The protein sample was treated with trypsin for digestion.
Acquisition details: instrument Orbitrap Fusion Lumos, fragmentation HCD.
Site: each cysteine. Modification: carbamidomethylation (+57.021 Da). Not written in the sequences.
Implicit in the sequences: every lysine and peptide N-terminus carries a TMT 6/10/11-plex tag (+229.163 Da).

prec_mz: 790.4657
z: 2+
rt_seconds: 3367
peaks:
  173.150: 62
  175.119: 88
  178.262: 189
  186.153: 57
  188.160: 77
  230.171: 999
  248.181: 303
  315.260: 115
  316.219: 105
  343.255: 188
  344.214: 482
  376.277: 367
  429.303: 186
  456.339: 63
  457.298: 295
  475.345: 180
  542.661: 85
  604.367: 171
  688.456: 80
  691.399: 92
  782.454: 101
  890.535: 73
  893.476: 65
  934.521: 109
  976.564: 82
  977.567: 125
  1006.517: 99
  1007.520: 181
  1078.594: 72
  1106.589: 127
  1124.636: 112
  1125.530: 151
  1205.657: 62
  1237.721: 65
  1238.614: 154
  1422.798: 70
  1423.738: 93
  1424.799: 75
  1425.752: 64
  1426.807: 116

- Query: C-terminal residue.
  K = lysine.

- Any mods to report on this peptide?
  No, nothing to report.

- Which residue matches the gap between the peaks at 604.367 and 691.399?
  The spacing comes out at 87.032. That corresponds to serine (S), residue mass 87.032.

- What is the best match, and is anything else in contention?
  1) NLFSSNGGVVK, 99%

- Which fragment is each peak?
  * 230.171 = tag ion
* 316.219 = a1
* 344.214 = b1
* 376.277 = y1
* 429.303 = a2
* 457.298 = b2
* 475.345 = y2
* 604.367 = b3
* 688.456 = y5
* 691.399 = b4
* 976.564 = y8
* 1006.517 = b8

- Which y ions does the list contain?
  y1, y2, y5 and y8.

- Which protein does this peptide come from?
  Polypyrimidine tract-binding protein 1 (LOC113838085, A0A8C2LBW3), residues 496 to 506; it is shared, with other genes numbering 11.

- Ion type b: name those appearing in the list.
  b1, b2, b3, b4 and b8.

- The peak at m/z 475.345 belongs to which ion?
  The m/z 475.345 peak is y2, meaning the last 2 residues (VK), charge 1+.